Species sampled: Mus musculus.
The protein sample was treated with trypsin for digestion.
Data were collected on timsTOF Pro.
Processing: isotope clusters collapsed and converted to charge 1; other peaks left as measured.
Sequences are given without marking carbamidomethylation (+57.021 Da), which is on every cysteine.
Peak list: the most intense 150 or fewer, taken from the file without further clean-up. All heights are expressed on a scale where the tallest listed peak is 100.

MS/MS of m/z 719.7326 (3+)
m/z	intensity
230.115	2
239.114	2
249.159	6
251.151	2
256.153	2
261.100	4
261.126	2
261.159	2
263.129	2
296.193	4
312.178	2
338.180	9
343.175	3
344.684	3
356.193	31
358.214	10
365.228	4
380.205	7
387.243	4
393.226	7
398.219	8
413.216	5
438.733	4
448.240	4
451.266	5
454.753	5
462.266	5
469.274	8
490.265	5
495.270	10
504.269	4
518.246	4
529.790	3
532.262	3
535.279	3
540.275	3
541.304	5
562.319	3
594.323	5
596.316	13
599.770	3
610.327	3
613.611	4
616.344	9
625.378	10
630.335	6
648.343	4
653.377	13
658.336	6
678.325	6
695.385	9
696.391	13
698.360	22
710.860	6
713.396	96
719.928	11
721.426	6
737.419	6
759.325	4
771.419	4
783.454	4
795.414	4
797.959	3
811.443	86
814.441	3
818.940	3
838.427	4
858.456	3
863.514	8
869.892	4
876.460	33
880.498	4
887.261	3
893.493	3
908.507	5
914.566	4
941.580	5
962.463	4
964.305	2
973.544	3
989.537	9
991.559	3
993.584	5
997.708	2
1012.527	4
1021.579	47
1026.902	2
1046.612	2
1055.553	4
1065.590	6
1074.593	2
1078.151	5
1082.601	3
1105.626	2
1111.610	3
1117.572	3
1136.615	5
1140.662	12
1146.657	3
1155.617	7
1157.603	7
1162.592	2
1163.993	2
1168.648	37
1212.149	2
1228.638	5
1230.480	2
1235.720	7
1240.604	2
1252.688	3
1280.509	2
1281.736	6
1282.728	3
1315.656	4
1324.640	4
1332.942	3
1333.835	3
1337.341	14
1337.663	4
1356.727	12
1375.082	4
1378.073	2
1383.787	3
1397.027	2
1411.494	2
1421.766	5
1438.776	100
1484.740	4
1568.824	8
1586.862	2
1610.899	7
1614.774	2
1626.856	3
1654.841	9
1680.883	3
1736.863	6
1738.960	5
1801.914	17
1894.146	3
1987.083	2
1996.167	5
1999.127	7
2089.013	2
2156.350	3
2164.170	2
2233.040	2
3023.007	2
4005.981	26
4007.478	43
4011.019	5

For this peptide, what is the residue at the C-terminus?
V (valine).

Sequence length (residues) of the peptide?
Length: 19 residues.

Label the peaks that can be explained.
356.193 is y3 +HTV | 469.274 is y4 +L | 616.344 is y5 +F | 713.396 is y6 +P | 876.460 is y7 +Y | 438.733 is y7²⁺ | 989.537 is y8 +L | 495.270 is y8²⁺ | 1136.615 is y9 +F | 1738.960 is y15 | 1999.127 is y17 +FL | 490.265 is b5 | 698.360 is b7 +AH | 811.443 is b8 +I | 908.507 is b9 +P | 454.753 is b9²⁺ | 1021.579 is b10 +L | 1168.648 is b11 +F | 1281.736 is b12 +L | 771.419 is b14²⁺ +YP | 338.180 is y3-H2O | 451.266 is y4-H2O | 695.385 is y6-H2O | 858.456 is y7-H2O | 783.454 is a8 | 880.498 is a9 | 993.584 is a10 | 239.114 is internal HT | 251.151 is internal HI | 261.159 is internal FL | 358.214 is internal PLF | 393.226 is internal LAAH | 398.219 is internal FLH | 596.316 is internal PFLHT | 1282.728 is b12 13C

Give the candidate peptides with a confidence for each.
SAFLAAHIPLFLYPFLHTV (0.99)

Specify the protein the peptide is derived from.
CCR4-NOT transcription complex subunit 9 (Cnot9, Q9JKY0), residues 108 to 126.

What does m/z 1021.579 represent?
The peak at m/z 1021.579 is the ion b10, which here means the first 10 residues (SAFLAAHIPL), charge 1+.